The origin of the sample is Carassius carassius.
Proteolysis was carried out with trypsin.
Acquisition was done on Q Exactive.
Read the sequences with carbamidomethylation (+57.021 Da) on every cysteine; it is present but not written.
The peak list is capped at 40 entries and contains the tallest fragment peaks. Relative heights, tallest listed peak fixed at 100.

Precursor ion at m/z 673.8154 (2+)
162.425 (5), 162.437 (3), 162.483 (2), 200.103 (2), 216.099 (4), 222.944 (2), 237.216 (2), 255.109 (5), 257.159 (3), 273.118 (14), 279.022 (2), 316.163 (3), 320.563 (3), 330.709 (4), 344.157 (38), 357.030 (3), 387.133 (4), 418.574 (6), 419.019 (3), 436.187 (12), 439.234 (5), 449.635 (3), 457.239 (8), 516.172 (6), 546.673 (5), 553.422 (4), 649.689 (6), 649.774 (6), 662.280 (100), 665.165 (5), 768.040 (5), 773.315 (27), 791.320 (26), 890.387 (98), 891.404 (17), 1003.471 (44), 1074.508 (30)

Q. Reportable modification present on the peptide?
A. None.

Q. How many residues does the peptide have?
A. 12 amino acid residues.

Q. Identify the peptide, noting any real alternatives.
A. GSQAIVEPECEK (confidence 99%)

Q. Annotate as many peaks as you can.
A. 436.187 -> y3; 662.280 -> y5; 791.320 -> y6; 890.387 -> y7; 1003.471 -> y8; 1074.508 -> y9; 273.118 -> b3; 344.157 -> b4; 457.239 -> b5; 773.315 -> y6-H2O; 255.109 -> b3-H2O; 316.163 -> a4; 200.103 -> int QA; 216.099 -> int SQ; 387.133 -> int PEC; 516.172 -> int EPEC